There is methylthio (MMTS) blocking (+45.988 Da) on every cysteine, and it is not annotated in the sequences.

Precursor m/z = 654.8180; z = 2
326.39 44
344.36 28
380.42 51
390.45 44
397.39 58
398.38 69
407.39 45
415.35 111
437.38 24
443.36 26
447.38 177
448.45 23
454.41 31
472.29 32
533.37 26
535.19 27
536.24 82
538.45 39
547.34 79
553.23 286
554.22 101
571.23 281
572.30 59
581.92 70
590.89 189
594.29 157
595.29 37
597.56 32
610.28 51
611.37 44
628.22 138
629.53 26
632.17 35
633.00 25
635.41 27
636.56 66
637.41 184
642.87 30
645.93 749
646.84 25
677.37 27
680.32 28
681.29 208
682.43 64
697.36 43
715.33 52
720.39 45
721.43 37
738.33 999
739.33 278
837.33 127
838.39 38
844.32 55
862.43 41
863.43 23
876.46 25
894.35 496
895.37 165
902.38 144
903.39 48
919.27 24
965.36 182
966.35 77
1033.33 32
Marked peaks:
415.35: b5
472.29: b6
553.23: b7-H2O
571.23: b7
572.30: b7 M+1
590.89: y12 2+
594.29: y5
595.29: y5 M+1
610.28: b8-H2O
628.22: b8
645.93: prec-H2O 2+
681.29: y6
682.43: y6 M+1
697.36: b9-H2O
715.33: b9
720.39: y7-H2O
738.33: y7
739.33: y7 M+1
837.33: y8
838.39: y8 M+1
844.32: b10-H2O
862.43: b10
863.43: b10 M+1
876.46: y9-H2O
894.35: y9
895.37: y9 M+1
902.38: b11-NH3
903.39: b11-NH3 M+1
965.36: y10
966.35: y10 M+1
1033.33: b12
Hits:
  GASQAGVGSFGNTR	99%
Modified residues: none; Chemical formula: C53H85N19O20; Calculated mass: 1307.6218 Da; Precursor mass error: -0.3 ppm; Bond coverage: 9 of 13; Species: Bemisia tabaci; Precursor neutral mass: 1307.621 Da; Order not fixed by the main ion series: G1-A2, S3-Q4, G11-N12, T13-R14

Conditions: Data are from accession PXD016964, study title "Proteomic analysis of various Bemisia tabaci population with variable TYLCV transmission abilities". The sample analysed here came from Bemisia tabaci. Sample details: material: whole adult insects; medium: cotton seedlings. The digest was prepared with trypsin. The mass spectrometer used for acquisition was LTQ Orbitrap Velos. Expect fragment mass errors of up to 0.5 m/z.